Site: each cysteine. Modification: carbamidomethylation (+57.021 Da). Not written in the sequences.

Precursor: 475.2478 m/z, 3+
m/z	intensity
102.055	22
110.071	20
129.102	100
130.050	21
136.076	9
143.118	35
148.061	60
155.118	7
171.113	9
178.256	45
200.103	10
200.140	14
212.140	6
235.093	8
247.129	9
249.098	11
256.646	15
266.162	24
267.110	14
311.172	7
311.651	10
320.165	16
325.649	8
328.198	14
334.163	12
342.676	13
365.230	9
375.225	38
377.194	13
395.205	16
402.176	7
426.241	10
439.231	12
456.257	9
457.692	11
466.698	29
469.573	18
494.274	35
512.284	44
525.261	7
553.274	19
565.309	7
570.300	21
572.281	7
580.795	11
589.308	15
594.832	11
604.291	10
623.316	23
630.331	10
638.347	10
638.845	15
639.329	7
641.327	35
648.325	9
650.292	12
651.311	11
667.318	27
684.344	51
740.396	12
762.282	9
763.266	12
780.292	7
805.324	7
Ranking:
  KAQQNNVEHKVE: firm
Modifications: none | Precursor mass error: +0.0 ppm | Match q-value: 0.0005 | From protein: Small ribosomal subunit protein eS7 (RPS7, P62081) | Residues: 160-171 | Organism: Homo sapiens | Cleavage: one end was not made by the enzyme
Fragment ions:
102.055	22	immonium E
110.071	20	immonium H
129.102	100	?
130.050	21	y1-H2O
136.076	9	?
143.118	35	?
148.061	60	y1
155.118	7	?
171.113	9	?
178.256	45	?
200.103	10	internal AQ
200.140	14	b2
212.140	6	?
235.093	8	?
247.129	9	y2
249.098	11	internal EH-H2O
256.646	15	y4^2
266.162	24	internal HK
267.110	14	internal EH
311.172	7	b3-NH3
311.651	10	?
320.165	16	?
325.649	8	?
328.198	14	b3
334.163	12	b6-NH3^2
342.676	13	b6^2
365.230	9	internal HKV
375.225	38	y3
377.194	13	internal EHK-H2O
395.205	16	internal EHK
402.176	7	?
426.241	10	?
439.231	12	b4-NH3
456.257	9	b4
457.692	11	?
466.698	29	?
469.573	18	precursor-NH3^3
494.274	35	y4-H2O
512.284	44	y4
525.261	7	b9^2
553.274	19	b5-NH3
565.309	7	?
570.300	21	b5
572.281	7	?
580.795	11	b10-NH3^2
589.308	15	b10^2
594.832	11	?
604.291	10	y10-NH3^2
623.316	23	y5-H2O
630.331	10	b11-NH3^2
638.347	10	?
638.845	15	b11^2
639.329	7	?
641.327	35	y5
648.325	9	y11^2
650.292	12	?
651.311	11	?
667.318	27	b6-NH3
684.344	51	b6
740.396	12	y6
762.282	9	?
763.266	12	?
780.292	7	?
805.324	7	?

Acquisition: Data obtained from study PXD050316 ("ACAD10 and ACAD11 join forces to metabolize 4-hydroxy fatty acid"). The sample was sourced from Homo sapiens. Recorded for this sample: material: cell lysate affinity pull-down; extract: anti-HA pull-down. Cleavage enzyme: Glu-C. Data were collected with HCD fragmentation on Orbitrap Fusion Lumos.